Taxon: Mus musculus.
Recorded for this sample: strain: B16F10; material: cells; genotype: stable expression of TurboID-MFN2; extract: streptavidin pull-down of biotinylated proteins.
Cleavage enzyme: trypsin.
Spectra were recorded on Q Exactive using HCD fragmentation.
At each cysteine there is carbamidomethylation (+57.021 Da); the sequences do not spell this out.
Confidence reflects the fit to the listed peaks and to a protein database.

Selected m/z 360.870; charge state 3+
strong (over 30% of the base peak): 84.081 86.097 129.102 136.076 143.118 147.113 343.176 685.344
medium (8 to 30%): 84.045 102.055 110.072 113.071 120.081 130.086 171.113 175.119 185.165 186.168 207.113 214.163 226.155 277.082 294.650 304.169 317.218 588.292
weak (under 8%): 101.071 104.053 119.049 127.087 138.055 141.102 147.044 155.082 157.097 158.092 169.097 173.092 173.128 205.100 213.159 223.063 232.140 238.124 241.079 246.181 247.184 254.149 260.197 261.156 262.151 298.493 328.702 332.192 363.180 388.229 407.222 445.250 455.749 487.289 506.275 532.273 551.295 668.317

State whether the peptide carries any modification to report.
No modification to report.

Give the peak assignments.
{"y1": 175.119, "y2": 232.140, "y3": 363.180, "y5": 588.292, "y5^2": 294.650, "y6": 685.344, "y6^2": 343.176, "y7^2": 407.222, "y8^2": 455.749, "y8^3": 304.169, "b2": 171.113, "y1-NH3": 158.092, "y6-NH3": 668.317, "a2": 143.118, "Q-NH3 immonium": 84.045, "K-NH3 immonium": 84.081, "Q immonium": 101.071, "M immonium": 104.053}

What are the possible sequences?
VAPKPPQMGR
Confidence in the match: 99%